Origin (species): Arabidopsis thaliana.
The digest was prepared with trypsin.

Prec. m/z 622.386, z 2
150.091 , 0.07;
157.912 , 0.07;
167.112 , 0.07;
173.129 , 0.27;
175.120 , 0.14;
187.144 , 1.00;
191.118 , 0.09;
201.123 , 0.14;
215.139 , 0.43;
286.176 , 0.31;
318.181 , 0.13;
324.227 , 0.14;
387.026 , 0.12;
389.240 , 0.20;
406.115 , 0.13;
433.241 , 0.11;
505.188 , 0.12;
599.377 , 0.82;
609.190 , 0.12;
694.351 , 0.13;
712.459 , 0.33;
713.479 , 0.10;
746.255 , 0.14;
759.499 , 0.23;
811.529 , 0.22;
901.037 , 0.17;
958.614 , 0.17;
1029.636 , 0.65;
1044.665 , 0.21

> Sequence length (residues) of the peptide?
It has 11 residues.

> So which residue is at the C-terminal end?
K, that is, lysine.

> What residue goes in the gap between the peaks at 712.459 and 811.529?
That is a gap of 99.070, so it matches valine (V) (residue mass 99.068).

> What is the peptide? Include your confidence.
TLAFVIPILEK, 99%

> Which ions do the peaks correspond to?
a2 at 187.144, b2 at 215.139, b3 at 286.176, int AFV at 318.181, int IPI at 324.227, y3 at 389.240, b4 at 433.241, y5 at 599.377, y6 at 712.459, y7 at 811.529, y9 at 1029.636

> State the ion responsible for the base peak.
The m/z 187.144 peak is a2, meaning the first 2 residues (TL), charge 1+, minus CO.

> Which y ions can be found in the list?
y3, y5, y6, y7 and y9.

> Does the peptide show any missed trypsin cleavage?
None were missed.

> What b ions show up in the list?
b2, b3 and b4.